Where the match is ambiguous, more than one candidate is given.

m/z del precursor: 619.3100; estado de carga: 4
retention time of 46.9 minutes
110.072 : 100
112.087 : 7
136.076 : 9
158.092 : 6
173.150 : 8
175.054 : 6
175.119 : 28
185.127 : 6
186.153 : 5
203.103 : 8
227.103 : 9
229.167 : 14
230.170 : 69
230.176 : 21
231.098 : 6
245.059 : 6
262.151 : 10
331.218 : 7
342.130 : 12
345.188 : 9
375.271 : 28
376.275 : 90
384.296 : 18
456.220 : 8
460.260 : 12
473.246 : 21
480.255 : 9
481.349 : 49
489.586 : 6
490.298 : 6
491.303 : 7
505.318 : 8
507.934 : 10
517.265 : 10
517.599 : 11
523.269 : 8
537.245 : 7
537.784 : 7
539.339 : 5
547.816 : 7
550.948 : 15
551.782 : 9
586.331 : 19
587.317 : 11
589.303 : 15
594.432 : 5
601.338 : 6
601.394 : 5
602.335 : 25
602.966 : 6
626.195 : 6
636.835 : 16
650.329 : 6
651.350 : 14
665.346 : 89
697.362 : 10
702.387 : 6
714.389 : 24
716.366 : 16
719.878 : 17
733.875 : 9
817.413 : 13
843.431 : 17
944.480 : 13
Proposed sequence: (tmt)-TEELN(deam)REVAGHTEQLQM(ox)SR
Confidence in the match: confident, 99%
Modifications: a TMT 6/10/11-plex tag on the N-terminus, deamidation on N5 and oxidation on M17
Formula: C98[13C]4H169N30[15N]O38S
Error: +1.6 ppm
Share of listed intensity explained: 50%
From protein: Keratin, type I cytoskeletal 19 (KRT19, P08727)
Position in protein: 275-293
Protein's organism: Homo sapiens
Observed mass: 2473.211 Da
Residues whose order the peaks leave open: R6-E7, V8-A9, E13-Q14, Q16-M17
Assigned peaks:
110.072 : 100 (H immonium)
112.087 : 7 (R-NH3 immonium)
136.076 : 9 (?)
158.092 : 6 (y1-NH3)
173.150 : 8 (?)
175.054 : 6 (?)
175.119 : 28 (y1)
185.127 : 6 (?)
186.153 : 5 (?)
203.103 : 8 (?)
227.103 : 9 (?)
229.167 : 14 (?)
230.170 : 69 (tag ion)
230.176 : 21 (?)
231.098 : 6 (?)
245.059 : 6 (?)
262.151 : 10 (y2)
331.218 : 7 (b1)
342.130 : 12 (?)
345.188 : 9 (y3-CH4SO)
375.271 : 28 (?)
376.275 : 90 (?)
384.296 : 18 (?)
456.220 : 8 (?)
460.260 : 12 (b2)
473.246 : 21 (y4-CH4SO)
480.255 : 9 (?)
481.349 : 49 (?)
489.586 : 6 (b11³⁺)
490.298 : 6 (?)
491.303 : 7 (?)
505.318 : 8 (?)
507.934 : 10 (?)
517.265 : 10 (?)
517.599 : 11 (?)
523.269 : 8 (b12³⁺)
537.245 : 7 (y4)
537.784 : 7 (?)
539.339 : 5 (?)
547.816 : 7 (?)
550.948 : 15 (?)
551.782 : 9 (b7²⁺)
586.331 : 19 (y5-CH4SO)
587.317 : 11 (?)
589.303 : 15 (b3)
594.432 : 5 (?)
601.338 : 6 (?)
601.394 : 5 (?)
602.335 : 25 (?)
602.966 : 6 (?)
626.195 : 6 (?)
636.835 : 16 (b9²⁺)
650.329 : 6 (y5)
651.350 : 14 (?)
665.346 : 89 (b10²⁺)
697.362 : 10 (?)
702.387 : 6 (b4)
714.389 : 24 (y6-CH4SO)
716.366 : 16 (?)
719.878 : 17 (?)
733.875 : 9 (b11²⁺)
817.413 : 13 (b5)
843.431 : 17 (y7-CH4SO)
944.480 : 13 (y8-CH4SO)

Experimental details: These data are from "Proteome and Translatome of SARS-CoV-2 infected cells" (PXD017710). In terms of species, the sample is from Homo sapiens. Sample conditions: run type: fraction series; material: cells; fraction: 1. For digestion, trypsin was used. Fragmentation was carried out by HCD, with Q Exactive HF as the instrument.